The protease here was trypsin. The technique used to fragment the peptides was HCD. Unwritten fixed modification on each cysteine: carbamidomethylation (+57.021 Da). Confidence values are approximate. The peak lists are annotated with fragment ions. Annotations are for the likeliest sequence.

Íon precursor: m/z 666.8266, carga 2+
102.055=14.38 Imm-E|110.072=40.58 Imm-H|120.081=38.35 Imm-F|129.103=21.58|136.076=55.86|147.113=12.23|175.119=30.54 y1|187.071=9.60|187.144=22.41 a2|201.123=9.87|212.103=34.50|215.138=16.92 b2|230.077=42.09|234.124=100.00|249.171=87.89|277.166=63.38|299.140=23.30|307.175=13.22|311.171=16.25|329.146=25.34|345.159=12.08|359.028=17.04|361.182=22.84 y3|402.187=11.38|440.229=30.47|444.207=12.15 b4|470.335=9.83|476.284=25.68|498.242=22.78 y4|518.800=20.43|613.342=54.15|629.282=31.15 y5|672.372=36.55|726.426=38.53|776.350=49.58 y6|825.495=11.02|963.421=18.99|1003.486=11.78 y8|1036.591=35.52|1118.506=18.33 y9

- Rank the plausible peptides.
  * ITDNLFMHGER (high)